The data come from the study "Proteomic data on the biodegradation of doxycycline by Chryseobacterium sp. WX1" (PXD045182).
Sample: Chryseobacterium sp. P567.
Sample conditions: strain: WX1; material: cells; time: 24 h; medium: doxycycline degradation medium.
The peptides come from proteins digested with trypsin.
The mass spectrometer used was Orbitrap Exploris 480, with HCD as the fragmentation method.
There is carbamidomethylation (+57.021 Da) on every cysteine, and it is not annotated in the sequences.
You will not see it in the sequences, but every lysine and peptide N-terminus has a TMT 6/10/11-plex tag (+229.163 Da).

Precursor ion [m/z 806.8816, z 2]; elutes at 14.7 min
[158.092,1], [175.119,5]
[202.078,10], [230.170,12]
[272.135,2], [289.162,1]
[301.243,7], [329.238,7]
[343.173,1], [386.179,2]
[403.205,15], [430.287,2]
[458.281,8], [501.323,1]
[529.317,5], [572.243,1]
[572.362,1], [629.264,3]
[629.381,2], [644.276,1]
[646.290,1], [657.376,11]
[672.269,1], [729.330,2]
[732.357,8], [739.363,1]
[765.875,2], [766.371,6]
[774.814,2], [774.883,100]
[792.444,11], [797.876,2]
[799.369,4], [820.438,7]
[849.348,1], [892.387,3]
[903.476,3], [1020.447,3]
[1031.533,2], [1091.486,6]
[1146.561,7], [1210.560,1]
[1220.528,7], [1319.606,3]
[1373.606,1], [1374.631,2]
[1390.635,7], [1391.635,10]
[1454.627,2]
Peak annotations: y1-NH3 at 158.092; y1 at 175.119; whole tag at 230.170; y2-NH3 at 272.135; y2 at 289.162; a1 at 301.243; b1 at 329.238; y3-NH3 at 386.179; y3 at 403.205; a2 at 430.287; b2 at 458.281; a3 at 501.323; b3 at 529.317; y5-NH3 at 629.264; a4 at 629.381; y5 at 646.290; b4 at 657.376; y6-CH4SO at 729.330; prec-CH4SO++ at 774.883; a5 at 792.444; prec-H2O++ at 797.876; b5 at 820.438; y7-CH4SO at 892.387; b6-CH4SO at 903.476; y8-CH4SO at 1020.447; b7-CH4SO at 1031.533; y9-CH4SO at 1091.486; b8-CH4SO at 1146.561; b8 at 1210.560; y10-CH4SO at 1220.528
Assignment: VEAQYM(ox)QDNNR
Confidence in the match: very high
Formula: C63[13C]4H106N19[15N]O24S
Calculated monoisotopic mass: 1611.7514 Da
Precursor error: -1.7 ppm
Share of listed intensity explained: 79%
Cleavages seen: 9 of 10
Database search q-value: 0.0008
Precursor neutral mass: 1611.749 Da